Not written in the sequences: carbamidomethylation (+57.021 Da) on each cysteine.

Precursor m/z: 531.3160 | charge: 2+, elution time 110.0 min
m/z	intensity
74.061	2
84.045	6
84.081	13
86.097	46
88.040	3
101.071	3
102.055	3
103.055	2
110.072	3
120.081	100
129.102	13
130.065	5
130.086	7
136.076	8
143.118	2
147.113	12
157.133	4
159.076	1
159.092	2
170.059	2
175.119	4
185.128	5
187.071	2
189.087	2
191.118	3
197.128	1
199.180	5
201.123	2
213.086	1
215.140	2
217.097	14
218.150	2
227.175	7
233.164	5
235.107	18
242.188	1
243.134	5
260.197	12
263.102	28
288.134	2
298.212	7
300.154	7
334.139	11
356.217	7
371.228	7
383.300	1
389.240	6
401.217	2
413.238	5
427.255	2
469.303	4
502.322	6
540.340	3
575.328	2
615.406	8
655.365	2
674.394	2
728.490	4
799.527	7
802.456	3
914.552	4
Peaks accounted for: imm(E-H2O) = 84.045, imm(K-NH3) = 84.081, imm(L/I) = 86.097, imm(D) = 88.040, imm(E) = 102.055, imm(F) = 120.081, y1-H2O = 129.102, y1-NH3 = 130.086, y1 = 147.113, internal AL-CO = 157.133, internal DA-CO = 159.076, internal AL = 185.128, internal DA = 187.071, internal LL-CO = 199.180, internal IE-CO = 215.140, internal LL = 227.175, a2 = 235.107, y2-H2O = 242.188, internal IE = 243.134, y2 = 260.197, b2 = 263.102, internal ALL = 298.212, internal DAL = 300.154, b3 = 334.139, internal LIE = 356.217, y3-H2O = 371.228, y3 = 389.240, internal DALL = 413.238, internal LLIE = 469.303, y4 = 502.322, y5 = 615.406, y6 = 728.490, y7 = 799.527, y8 = 914.552
Potential peptides:
#1 FDALLIELK (almost certain)
Mods: none
Elemental formula: C51H84N10O14
Calculated monoisotopic mass: 1060.6168 Da
Error: +0.6 ppm
Matched intensity: 82%
Backbone bonds with an ion: 8 of 8
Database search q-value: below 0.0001
Measured neutral mass: 1060.617 Da

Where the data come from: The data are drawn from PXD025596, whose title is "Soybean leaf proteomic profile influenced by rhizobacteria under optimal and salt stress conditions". Derived from Glycine max. Experimental condition: material: leaf; setting: growth chamber, vermiculite; time: 28 days after planting. Proteolytic enzyme: trypsin. MS instrument: Q Exactive HF.